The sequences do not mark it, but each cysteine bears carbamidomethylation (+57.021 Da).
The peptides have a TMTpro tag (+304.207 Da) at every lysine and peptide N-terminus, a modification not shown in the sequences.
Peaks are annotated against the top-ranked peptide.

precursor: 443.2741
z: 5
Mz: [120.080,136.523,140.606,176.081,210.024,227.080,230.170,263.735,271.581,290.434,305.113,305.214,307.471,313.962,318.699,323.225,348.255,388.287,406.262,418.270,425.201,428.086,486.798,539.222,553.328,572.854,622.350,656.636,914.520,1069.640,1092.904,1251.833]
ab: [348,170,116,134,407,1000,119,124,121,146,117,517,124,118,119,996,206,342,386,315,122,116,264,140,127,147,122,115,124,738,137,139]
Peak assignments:
120.080  imm(F)
305.214  whole tag
406.262  b1
418.270  y4(2+)
486.798  y5(2+)
553.328  b2
622.350  b3-18
1069.640  y6
Sequence: TFSAKPHEVKR
Probability correct: 99%
Other contenders: -
Mods: only the fixed ones
Chemical formula: C82[13C]21H169N21[15N]6O25
Calculated monoisotopic mass: 2211.3310 Da
Error: +1.4 ppm
Explained intensity: 34%
Neutral mass: 2211.334 Da
Stretches of unproven order: S3-K5, E8-R11

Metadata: The peptides result from digestion with trypsin. Acquisition was done on Orbitrap Exploris 480. Multiply charged fragments may be listed at their singly charged m/z, since the data were charge-deconvoluted.